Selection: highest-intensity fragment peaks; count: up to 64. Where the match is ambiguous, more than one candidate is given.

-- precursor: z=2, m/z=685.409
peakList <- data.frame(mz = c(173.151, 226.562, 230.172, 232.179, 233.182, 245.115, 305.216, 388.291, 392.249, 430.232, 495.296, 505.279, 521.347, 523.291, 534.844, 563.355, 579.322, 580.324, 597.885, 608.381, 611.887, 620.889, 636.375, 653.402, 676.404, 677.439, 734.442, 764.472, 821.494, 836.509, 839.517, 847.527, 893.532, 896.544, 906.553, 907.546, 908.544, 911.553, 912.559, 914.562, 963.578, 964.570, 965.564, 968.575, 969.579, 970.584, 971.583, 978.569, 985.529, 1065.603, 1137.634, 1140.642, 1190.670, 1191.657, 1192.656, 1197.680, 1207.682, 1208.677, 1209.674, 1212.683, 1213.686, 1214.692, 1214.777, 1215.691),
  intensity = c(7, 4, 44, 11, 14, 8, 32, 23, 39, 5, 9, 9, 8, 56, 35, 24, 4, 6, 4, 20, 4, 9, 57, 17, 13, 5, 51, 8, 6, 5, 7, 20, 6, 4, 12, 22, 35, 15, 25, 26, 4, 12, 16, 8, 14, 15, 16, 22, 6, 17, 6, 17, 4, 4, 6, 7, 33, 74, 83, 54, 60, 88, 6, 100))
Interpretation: (+304.21)-SMLK(+304.21)GPE - 98%
Calculated mass: 1368.7932 Da; From protein: Serine hydrolase RBBP9 (Rbbp9, O88851); Protein positions: 180-186; Organism: Mus musculus; Stretches of unproven order: none
Fragment assignments:
245.115: y2
734.442: y4
847.527: y5
978.569: y6
392.249: b1
523.291: b2
636.375: b3
534.844: b4(2+)
563.355: b5(2+)
611.887: b6(2+)
505.279: b2-H2O
495.296: a2
608.381: a3
676.404: precursor-H2O(2+)
677.439: internal MLK(+304.21)
305.216: cleaved tag

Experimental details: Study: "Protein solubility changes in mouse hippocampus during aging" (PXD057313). The sample is from Mus musculus. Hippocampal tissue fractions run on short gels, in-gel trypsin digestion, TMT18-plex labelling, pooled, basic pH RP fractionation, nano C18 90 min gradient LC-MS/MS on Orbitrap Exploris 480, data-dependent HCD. Conditions of this sample: run type: fraction series; material: hippocampus; fraction: 8. Digestion enzyme: trypsin. Run on Orbitrap Exploris 480, fragmented with HCD.